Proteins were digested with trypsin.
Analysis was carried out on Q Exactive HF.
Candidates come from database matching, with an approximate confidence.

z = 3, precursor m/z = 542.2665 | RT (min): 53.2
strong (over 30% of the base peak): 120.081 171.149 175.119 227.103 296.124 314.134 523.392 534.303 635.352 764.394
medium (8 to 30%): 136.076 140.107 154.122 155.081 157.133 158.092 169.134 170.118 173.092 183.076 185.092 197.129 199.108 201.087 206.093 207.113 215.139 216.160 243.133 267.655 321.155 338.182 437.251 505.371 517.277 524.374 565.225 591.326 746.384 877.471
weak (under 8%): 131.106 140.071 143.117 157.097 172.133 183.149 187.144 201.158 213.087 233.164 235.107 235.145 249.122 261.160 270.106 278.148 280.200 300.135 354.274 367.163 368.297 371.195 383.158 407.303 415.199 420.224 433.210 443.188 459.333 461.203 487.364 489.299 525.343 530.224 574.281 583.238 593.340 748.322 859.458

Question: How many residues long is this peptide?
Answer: The peptide is 14 residues long.

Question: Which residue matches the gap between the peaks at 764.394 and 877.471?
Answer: The gap is 113.077, which matches leucine or isoleucine (L/I), residue mass 113.084.

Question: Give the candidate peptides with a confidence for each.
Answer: EASPESFLETPVYR (prob. 0.99)

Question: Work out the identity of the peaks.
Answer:
| m/z | ion |
|---|---|
| 534.303 | y4 |
| 120.081 | immonium F |
| 635.352 | y5 |
| 764.394 | y6 |
| 314.134 | SPE internal |
| 227.103 | PE internal |
| 296.124 | SPE-18 internal |
| 175.119 | y1 |
| 437.251 | y3 |
| 746.384 | y6-18 |
| 199.108 | TP internal |
| 169.134 | PV-28 internal |
| 338.182 | y2 |
| 321.155 | y2-17 |
| 185.092 | SP internal |
| 877.471 | y7 |
| 173.092 | a2 |
| 197.129 | PV internal |
| 517.277 | y4-17 |
| 136.076 | immonium Y |
| 267.655 | y4^2+ |
| 183.076 | b2-18 |
| 207.113 | SF-28 internal |
| 215.139 | LE-28 internal |
| 158.092 | y1-17 |
| 201.087 | b2 |
| 243.133 | LE internal |
| 270.106 | b3-18 |
| 235.107 | SF internal |
| 233.164 | FL-28 internal |
| 583.238 | b6-18 |
| 261.160 | FL internal |
| 420.224 | y3-17 |
| 461.203 | PESF internal |
| 157.097 | SP-28 internal |
| 367.163 | b4-18 |

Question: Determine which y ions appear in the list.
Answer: y1, y2, y3, y4, y5, y6 and y7.

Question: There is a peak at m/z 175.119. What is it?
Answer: The annotation at m/z 175.119 is y1, which stands for the last residue (R), charge 1+.

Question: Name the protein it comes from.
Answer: Laccase abr2 (abr2, E9RBR0, Aspergillus fumigatus), residues 513 to 526.